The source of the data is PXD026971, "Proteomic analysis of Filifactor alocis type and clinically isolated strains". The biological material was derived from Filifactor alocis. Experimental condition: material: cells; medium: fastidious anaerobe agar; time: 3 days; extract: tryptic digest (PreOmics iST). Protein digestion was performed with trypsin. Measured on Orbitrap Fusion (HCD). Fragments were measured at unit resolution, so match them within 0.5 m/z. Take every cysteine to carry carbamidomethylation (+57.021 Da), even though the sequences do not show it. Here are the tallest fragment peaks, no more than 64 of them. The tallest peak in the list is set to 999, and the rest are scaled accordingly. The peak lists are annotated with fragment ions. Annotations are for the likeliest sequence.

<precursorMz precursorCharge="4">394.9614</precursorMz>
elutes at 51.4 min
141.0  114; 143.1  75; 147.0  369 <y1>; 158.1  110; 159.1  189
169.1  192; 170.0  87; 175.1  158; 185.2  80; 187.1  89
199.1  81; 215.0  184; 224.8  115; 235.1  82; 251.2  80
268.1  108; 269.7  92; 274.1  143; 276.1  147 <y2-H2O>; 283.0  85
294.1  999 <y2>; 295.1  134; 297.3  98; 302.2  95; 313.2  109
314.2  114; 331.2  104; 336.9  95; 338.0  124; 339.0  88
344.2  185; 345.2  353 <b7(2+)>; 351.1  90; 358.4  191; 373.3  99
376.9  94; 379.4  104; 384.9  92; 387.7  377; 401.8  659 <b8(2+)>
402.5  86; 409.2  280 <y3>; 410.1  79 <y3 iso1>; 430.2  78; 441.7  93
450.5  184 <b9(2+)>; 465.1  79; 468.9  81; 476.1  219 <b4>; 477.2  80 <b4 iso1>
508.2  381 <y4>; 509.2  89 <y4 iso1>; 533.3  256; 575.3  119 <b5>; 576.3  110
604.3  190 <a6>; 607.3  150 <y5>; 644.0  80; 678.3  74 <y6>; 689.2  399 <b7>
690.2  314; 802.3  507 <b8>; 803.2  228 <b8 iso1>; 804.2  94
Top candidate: SHHNVGGLPAVVDFK
Probability correct: 99%
Alternatives: none found
Mods: none
Molecular formula: C71H109N21O20
Theoretical neutral mass: 1575.8158 Da
From protein: GMP synthase [glutamine-hydrolyzing] (guaA, D6GQT5)
Residues: 341-355
Species: Filifactor alocis
Residues whose order the peaks leave open: S1-N4